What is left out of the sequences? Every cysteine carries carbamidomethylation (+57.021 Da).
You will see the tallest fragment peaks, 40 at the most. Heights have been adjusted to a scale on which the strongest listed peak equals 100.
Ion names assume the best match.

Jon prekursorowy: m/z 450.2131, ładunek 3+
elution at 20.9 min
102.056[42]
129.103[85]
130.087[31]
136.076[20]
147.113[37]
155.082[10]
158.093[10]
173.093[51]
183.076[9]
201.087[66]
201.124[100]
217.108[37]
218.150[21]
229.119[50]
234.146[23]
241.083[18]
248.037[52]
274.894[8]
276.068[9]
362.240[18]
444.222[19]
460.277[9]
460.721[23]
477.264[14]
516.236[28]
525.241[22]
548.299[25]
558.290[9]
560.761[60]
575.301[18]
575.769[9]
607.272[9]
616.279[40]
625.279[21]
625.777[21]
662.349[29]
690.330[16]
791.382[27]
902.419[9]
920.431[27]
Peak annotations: 102.056 is immonium E | 129.103 is y1-H2O | 130.087 is y1-NH3 | 147.113 is y1 | 173.093 is EA-CO internal | 183.076 is EA-H2O internal | 201.087 is EA internal | 201.124 is a2 | 229.119 is b2 | 234.146 is y2 | 362.240 is y3 | 460.721 is y8++ | 477.264 is y4 | 516.236 is y9-H2O++ | 525.241 is y9++ | 548.299 is y5 | 560.761 is y10++ | 616.279 is y11-H2O++ | 625.279 is y11++ | 625.777 is y11++ M+1 | 662.349 is y6 | 791.382 is y7 | 902.419 is y8-H2O | 920.431 is y8
Call: VEAEEENADKSK
Match confidence: 99%
Modifications: none
Molecular formula: C54H89N15O25
Precursor error: +1.5 ppm
Backbone bonds with an ion: 11 of 11
Species: Homo sapiens

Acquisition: The sample is from Homo sapiens. The sample: material: colorectal tissue, microdissected cells (FFPE); clinical group: adenoma. Digested with trypsin. Dissociation method: HCD.